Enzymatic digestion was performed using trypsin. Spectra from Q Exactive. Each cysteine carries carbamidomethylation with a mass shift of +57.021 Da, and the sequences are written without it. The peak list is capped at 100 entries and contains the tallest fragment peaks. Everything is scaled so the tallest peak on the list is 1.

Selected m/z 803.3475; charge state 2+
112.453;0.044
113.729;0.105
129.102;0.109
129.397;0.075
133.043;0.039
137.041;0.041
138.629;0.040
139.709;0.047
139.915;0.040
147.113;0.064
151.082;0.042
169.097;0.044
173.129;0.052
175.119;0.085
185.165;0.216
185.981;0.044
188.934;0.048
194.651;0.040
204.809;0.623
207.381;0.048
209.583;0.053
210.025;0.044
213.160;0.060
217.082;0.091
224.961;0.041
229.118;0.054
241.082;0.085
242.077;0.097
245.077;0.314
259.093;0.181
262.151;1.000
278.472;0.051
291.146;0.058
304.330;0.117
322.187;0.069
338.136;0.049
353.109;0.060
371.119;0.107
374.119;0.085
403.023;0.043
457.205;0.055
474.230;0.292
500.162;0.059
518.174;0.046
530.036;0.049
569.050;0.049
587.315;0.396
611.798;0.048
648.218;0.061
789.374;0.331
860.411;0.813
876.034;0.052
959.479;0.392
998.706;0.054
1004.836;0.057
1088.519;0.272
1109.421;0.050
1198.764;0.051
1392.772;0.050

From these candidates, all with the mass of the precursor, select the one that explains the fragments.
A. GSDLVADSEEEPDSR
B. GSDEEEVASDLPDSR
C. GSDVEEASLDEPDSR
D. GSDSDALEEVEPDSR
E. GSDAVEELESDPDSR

B = GSDEEEVASDLPDSR.

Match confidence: confident
Ion assignments: 175.119 y1 | 217.082 internal-DE-CO | 229.118 internal-EV | 241.082 internal-EE-H2O | 242.077 b3-H2O | 245.077 internal-DE | 259.093 internal-EE | 262.151 y2 | 371.119 b4-H2O | 374.119 internal-DEE | 457.205 y4-NH3 | 474.230 y4 | 500.162 b5-H2O | 518.174 b5 | 587.315 y5 | 789.374 y7 | 860.411 y8 | 959.479 y9 | 1088.519 y10